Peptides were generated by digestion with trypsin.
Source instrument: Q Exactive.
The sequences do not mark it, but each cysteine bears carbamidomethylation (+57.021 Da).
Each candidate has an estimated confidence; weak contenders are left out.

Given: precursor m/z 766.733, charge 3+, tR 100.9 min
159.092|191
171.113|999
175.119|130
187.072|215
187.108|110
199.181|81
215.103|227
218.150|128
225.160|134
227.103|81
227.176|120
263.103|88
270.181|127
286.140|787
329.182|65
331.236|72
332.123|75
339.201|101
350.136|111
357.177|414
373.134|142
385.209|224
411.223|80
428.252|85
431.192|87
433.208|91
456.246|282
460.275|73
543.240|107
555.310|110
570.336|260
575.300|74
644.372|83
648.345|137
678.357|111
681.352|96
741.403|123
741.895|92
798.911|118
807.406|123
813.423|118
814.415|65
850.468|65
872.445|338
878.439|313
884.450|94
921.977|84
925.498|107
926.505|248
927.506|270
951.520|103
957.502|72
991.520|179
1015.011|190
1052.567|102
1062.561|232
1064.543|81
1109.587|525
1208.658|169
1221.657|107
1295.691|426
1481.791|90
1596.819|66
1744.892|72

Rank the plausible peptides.
VAVDAVFDSVSVGTTFKDELAK, 99%

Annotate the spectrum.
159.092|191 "?"
171.113|999 "b2"
175.119|130 "?"
187.072|215 "int. DA"
187.108|110 "int. SV"
199.181|81 "?"
215.103|227 "int. VD"
218.150|128 "y2"
225.160|134 "?"
227.103|81 "?"
227.176|120 "?"
263.103|88 "int. FD"
270.181|127 "b3"
286.140|787 "int. AVD"
329.182|65 "?"
331.236|72 "y3"
332.123|75 "int. FDS-H2O"
339.201|101 "?"
350.136|111 "int. FDS"
357.177|414 "int. AVDA"
373.134|142 "?"
385.209|224 "b4"
411.223|80 "?"
428.252|85 "a5"
431.192|87 "?"
433.208|91 "int. DAVF"
456.246|282 "b5"
460.275|73 "y4"
543.240|107 "?"
555.310|110 "b6"
570.336|260 "?"
575.300|74 "y5"
644.372|83 "?"
648.345|137 "y12++"
678.357|111 "?"
681.352|96 "?"
741.403|123 "y14++"
741.895|92 "?"
798.911|118 "y15++"
807.406|123 "?"
813.423|118 "?"
814.415|65 "?"
850.468|65 "y7"
872.445|338 "y16++"
878.439|313 "?"
884.450|94 "?"
921.977|84 "y17++"
925.498|107 "?"
926.505|248 "?"
927.506|270 "?"
951.520|103 "y8"
957.502|72 "y18++"
991.520|179 "?"
1015.011|190 "y19++"
1052.567|102 "y9"
1062.561|232 "?"
1064.543|81 "y20++"
1109.587|525 "y10"
1208.658|169 "y11"
1221.657|107 "?"
1295.691|426 "y12"
1481.791|90 "y14"
1596.819|66 "y15"
1744.892|72 "?"

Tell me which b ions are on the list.
b2, b3, b4, b5 and b6.